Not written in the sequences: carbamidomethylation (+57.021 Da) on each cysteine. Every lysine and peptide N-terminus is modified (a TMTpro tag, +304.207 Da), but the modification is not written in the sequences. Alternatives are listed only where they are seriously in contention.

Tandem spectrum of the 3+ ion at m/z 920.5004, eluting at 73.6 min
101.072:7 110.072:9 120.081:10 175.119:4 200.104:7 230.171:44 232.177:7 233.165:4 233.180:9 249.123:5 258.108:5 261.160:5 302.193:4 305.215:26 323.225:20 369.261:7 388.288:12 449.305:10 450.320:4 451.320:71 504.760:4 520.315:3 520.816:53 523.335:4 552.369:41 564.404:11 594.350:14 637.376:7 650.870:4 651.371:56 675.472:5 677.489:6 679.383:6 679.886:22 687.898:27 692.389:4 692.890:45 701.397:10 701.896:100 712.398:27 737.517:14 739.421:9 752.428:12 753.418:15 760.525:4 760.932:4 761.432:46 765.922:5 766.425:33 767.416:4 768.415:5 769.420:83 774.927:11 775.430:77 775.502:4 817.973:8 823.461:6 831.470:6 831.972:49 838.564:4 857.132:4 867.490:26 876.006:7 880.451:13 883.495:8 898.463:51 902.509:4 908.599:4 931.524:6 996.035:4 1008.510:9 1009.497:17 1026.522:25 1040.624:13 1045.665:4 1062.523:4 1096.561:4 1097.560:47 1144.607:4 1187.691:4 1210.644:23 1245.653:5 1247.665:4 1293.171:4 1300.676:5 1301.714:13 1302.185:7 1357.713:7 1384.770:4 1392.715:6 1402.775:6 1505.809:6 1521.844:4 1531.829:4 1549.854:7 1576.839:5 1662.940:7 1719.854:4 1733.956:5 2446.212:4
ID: KTSDFNTFLAQEGCTK, 0.99
Share of listed intensity explained: 68%
Backbone bonds with an ion: 14 of 15
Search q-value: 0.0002
From protein: Cysteine and histidine-rich domain-containing protein 1 (CHORDC1, Q9UHD1)
Location: 198-213
Species: Homo sapiens
Annotation: 101.072 [imm(Q)]; 120.081 [imm(F)]; 200.104 [int. AQ]; 233.165 [int. FL-CO]; 249.123 [int. TF]; 258.108 [int. QE]; 261.160 [int. FL]; 305.215 [cleaved tag]; 369.261 [b1++]; 451.320 [y1+]; 504.760 [y6-H2O++]; 520.816 [b4++]; 552.369 [y2+]; 594.350 [b5++]; 651.371 [b6++]; 692.890 [b7-H2O++]; 701.896 [b7++]; 712.398 [y3+]; 737.517 [b1+]; 766.425 [b8-H2O++]; 769.420 [y4+]; 775.430 [b8++]; 823.461 [b9-NH3++]; 831.972 [b9++]; 838.564 [b2+]; 867.490 [b10++]; 880.451 [y5-H2O+]; 898.463 [y5+]; 931.524 [b11++]; 996.035 [b12++]; 1008.510 [y6-H2O+]; 1009.497 [y6-NH3+]; 1026.522 [y6+]; 1040.624 [b4+]; 1097.560 [y7+]; 1187.691 [b5+]; 1210.644 [y8+]; 1357.713 [y9+]; 1384.770 [b7-H2O+]; 1402.775 [b7+]; 1531.829 [b8-H2O+]; 1549.854 [b8+]; 1662.940 [b9+]

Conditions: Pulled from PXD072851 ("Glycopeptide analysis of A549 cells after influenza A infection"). Sample details: organism: Homo sapiens; influenza A virus; strain: A549; material: cells; fraction: F13. Enzymatic digestion was performed using trypsin. Fragmented using HCD.